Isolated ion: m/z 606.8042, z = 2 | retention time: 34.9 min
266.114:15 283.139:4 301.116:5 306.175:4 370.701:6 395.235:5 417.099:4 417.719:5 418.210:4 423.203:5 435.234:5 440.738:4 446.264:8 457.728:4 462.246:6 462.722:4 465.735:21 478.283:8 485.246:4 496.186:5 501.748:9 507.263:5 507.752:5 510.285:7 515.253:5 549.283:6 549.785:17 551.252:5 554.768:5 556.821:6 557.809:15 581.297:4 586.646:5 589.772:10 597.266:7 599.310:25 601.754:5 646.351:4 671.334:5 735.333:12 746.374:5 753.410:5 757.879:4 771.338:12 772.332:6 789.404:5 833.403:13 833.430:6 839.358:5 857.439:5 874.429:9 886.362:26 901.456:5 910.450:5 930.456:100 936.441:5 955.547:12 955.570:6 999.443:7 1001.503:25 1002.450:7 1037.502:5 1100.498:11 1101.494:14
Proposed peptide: NPAPSFHWTR (confident, 99%)
PTMs: none
Error: +8.5 ppm
Backbone bonds with an ion: 7 of 9
From protein: Neurofascin (NFASC, O94856)
Protein positions: 68-77
Taxon: Homo sapiens
Specificity: one end was not made by the enzyme
Peak labels: 266.11: b3-NH3, 283.14: b3, 462.25: y3, 465.74: y7²⁺, 549.79: y9²⁺, 581.30: y4-H2O, 597.27: b6-NH3, 599.31: y4, 746.37: y5, 833.40: y6, 930.46: y7, 1001.50: y8

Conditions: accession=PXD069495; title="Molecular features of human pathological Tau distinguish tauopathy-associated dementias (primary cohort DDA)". The sample is from Homo sapiens. Protease: trypsin. Acquisition was done on timsTOF Pro.